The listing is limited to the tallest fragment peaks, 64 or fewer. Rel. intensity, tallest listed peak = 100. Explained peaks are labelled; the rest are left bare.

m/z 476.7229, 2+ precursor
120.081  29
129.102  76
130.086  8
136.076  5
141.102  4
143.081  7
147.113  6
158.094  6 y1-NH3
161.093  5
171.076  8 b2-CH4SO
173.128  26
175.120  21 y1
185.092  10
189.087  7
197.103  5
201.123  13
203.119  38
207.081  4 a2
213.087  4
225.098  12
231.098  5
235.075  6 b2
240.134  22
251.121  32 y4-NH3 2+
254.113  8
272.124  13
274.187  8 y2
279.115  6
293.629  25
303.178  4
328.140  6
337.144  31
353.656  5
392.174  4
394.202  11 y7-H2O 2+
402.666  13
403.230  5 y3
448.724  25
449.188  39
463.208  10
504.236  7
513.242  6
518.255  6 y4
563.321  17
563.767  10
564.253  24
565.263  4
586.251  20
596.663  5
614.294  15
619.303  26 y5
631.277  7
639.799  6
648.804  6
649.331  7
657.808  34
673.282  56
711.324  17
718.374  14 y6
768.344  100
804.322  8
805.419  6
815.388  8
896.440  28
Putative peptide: M[Oxidation]SVTDEVR (probable, 90%)
Chemical formula: C37H65N11O16S | Precursor mass error: -2.0 ppm | Explained intensity: 15% | Backbone bonds with an ion: 6 of 7 | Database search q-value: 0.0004 | From protein: Vitellogenin domain-containing protein (pum2, A0A8C4FGP8) | Residues: 491-498 | Observed mass: 951.431 Da | Order taken from the database: M1-S2
Likely interfering peptide: ISTTEKGFTC[Carbamidomethyl]QR/3 at m/z 476.57, with 201.123 = b2, 303.178 = y2, 463.208 = y3, 564.253 = y4, 711.324 = y5, 768.344 = y6, 896.440 = y7

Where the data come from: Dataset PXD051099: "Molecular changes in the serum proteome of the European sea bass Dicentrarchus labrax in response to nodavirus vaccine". The sample is from Dicentrarchus labrax. The digest was prepared with trypsin. Instrument used: Orbitrap Exploris 480.